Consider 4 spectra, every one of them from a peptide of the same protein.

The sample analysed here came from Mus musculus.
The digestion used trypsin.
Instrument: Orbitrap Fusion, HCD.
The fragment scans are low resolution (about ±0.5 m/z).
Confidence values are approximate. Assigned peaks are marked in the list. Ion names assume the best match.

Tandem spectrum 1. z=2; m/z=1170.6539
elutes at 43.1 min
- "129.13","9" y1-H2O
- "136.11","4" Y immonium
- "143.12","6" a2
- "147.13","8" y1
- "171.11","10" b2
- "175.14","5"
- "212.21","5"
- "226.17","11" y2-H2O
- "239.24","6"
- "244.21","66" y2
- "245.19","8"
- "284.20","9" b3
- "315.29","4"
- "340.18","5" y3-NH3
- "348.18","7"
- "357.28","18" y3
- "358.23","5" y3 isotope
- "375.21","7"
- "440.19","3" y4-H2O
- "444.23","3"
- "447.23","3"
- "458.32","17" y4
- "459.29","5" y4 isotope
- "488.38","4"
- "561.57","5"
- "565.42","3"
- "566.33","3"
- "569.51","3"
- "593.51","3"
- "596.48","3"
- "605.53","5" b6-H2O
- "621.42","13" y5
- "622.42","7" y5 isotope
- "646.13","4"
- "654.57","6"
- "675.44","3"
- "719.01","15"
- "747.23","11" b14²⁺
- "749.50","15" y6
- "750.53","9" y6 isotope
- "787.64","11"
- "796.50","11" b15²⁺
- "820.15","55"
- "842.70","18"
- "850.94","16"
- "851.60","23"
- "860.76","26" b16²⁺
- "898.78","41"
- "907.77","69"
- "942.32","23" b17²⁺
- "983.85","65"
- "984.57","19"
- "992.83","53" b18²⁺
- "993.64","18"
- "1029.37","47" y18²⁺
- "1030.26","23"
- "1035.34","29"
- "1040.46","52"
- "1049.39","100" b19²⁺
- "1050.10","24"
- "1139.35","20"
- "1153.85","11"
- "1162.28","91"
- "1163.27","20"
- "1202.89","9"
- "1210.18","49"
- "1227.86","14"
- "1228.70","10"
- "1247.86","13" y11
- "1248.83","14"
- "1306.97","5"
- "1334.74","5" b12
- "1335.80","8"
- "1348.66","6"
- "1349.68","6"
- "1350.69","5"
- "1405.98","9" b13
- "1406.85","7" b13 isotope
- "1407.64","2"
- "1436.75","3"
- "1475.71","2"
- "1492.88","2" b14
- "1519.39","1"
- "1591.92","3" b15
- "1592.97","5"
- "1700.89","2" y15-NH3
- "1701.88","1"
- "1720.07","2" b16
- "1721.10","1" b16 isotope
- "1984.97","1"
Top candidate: GIIPNKNRAEQLASVQYTLPK [very high, 99%]

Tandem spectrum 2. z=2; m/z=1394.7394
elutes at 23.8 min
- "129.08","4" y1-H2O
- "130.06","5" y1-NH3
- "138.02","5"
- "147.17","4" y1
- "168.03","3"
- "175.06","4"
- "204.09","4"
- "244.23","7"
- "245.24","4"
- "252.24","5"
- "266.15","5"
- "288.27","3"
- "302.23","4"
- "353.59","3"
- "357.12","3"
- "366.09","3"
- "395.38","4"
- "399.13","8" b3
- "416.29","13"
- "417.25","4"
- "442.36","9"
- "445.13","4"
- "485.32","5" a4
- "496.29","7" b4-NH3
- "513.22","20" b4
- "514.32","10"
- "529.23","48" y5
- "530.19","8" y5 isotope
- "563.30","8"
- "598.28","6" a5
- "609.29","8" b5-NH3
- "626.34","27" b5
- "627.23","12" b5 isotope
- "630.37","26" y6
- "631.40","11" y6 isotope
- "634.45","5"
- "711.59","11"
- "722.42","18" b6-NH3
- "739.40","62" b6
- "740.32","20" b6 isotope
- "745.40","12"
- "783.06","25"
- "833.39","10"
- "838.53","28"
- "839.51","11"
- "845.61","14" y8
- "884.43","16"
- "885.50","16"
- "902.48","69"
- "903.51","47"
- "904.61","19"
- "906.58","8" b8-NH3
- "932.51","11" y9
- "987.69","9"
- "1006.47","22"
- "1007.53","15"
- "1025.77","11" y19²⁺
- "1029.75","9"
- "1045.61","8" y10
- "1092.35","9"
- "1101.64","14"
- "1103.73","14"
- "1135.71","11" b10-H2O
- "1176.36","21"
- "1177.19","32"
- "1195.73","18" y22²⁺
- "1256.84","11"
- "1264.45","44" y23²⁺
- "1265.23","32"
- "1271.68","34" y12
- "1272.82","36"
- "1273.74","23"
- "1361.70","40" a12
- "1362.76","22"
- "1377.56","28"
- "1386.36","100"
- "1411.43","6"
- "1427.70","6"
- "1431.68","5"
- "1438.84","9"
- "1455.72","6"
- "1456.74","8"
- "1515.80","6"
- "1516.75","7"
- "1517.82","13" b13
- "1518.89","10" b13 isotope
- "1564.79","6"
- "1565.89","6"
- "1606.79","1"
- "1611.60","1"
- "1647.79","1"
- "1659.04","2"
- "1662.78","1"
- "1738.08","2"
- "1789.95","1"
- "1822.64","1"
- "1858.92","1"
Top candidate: FNHNLLPSETVHKPELSSKTPTSPK [very high, 99%]

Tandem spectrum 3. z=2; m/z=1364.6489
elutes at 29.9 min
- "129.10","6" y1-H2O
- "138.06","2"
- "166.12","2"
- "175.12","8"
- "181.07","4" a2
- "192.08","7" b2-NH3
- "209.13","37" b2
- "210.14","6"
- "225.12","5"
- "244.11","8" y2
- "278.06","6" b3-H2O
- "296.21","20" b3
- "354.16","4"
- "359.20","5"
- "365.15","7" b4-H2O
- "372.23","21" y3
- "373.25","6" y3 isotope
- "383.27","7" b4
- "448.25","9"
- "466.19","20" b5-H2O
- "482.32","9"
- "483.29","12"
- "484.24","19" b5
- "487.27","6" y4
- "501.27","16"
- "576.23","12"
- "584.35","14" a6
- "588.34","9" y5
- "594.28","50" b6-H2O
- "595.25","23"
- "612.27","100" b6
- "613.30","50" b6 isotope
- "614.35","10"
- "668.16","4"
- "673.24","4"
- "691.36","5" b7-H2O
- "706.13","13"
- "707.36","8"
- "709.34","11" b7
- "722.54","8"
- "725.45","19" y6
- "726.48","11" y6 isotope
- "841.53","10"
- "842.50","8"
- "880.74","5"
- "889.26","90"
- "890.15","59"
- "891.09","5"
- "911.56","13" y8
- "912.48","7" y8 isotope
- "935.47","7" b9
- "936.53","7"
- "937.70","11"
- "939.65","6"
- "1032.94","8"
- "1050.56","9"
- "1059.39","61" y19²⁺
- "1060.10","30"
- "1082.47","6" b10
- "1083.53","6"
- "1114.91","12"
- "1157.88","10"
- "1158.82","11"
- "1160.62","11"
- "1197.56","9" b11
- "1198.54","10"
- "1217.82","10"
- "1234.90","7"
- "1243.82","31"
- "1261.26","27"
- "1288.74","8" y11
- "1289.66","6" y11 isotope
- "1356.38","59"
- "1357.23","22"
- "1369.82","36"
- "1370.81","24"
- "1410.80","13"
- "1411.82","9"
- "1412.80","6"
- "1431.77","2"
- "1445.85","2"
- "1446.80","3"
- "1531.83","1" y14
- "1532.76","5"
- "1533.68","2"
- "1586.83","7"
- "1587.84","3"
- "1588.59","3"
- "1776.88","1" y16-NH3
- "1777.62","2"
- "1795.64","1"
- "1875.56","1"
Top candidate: AHSSTQPPEFDSGVETFSVHTDKPK [very high, 99%]

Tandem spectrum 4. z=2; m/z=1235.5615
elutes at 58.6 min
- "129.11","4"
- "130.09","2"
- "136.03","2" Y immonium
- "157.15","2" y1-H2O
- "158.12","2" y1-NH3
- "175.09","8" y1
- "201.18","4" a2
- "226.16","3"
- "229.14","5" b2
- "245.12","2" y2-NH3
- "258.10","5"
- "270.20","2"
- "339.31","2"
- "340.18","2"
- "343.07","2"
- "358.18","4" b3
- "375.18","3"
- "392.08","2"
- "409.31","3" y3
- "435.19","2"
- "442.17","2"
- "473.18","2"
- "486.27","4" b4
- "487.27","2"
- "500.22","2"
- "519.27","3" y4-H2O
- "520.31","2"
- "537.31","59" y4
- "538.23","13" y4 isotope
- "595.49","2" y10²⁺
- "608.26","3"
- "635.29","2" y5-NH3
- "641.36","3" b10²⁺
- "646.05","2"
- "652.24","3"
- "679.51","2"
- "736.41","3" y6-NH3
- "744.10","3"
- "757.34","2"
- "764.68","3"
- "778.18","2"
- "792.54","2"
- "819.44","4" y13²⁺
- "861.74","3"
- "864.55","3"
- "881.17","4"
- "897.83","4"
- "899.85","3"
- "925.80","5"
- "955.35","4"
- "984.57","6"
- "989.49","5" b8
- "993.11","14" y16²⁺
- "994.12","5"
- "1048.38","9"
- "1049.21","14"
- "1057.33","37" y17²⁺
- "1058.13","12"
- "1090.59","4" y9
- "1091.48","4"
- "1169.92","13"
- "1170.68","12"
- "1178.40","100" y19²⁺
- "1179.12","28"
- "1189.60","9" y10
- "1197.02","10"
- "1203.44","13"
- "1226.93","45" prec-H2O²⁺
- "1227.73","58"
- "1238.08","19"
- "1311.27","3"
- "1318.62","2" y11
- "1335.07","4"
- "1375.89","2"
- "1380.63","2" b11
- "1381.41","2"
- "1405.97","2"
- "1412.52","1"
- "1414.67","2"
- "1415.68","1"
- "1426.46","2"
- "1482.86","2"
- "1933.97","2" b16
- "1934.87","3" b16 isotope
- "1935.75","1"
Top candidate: DLEQPSYRYEVSSYTDQFSR [very high, 99%]

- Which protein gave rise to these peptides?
  Tight junction protein 1 (Tjp1, P39447).